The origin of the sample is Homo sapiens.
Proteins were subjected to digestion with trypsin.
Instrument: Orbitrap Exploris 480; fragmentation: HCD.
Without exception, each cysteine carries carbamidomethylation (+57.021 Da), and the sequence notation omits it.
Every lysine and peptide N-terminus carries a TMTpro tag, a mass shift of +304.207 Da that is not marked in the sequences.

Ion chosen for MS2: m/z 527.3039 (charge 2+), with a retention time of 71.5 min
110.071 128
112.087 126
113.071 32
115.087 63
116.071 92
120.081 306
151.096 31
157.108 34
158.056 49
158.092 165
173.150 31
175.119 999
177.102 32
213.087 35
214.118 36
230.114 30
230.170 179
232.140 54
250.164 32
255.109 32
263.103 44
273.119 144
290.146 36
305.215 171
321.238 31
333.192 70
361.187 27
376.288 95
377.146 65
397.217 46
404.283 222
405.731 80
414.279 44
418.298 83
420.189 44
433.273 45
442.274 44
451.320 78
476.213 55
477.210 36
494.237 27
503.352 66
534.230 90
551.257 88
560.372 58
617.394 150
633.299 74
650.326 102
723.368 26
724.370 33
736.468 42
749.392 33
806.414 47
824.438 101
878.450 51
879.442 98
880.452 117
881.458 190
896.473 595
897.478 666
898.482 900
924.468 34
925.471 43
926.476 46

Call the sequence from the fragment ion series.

Charge 2+ and m/z 527.3039 put the neutral mass of the precursor at 1052.593 Da.

Reading the y ions from the C-terminus, with water plus a proton (19.018) as the start:
y1 175.119: +156.101 = R
y2 290.146: +115.027 = D
y4 494.237: +204.091 = tentatively F + G, order unknown
y5 551.257: +57.020 = G
y6 650.326: +99.069 = V
Delta (MH+ - last y): 403.27 = V with the terminal +304.21

From a start of one proton (1.007), the b ions read from the N-terminal end:
b1 404.283: +403.276 = V with the terminal +304.21
b2 503.352: +99.069 = V
b3 560.372: +57.020 = G
b4 617.394: +57.022 = G
Difference between MH+ less water and the last b ion: 418.20 = a stretch of undetermined residues

The complement of y 290.146 lies 147.07 from b 617.394: F

The assignment is VVGGFDR, and calculation gives its mass as 1052.594 Da.

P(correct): 0.99
Labelled peaks: 112.087: Imm-R-17, 120.081: Imm-F, 157.108: y1-18, 158.092: y1-17, 175.119: y1, 214.118: internal VGG, 273.119: y2-17, 290.146: y2, 305.215: intact tag, 361.187: internal VGGF, 376.288: a1, 377.146: internal GGFD, 404.283: b1, 420.189: y3-17, 477.210: y4-17, 494.237: y4, 503.352: b2, 534.230: y5-17, 551.257: y5, 560.372: b3, 617.394: b4, 633.299: y6-17, 650.326: y6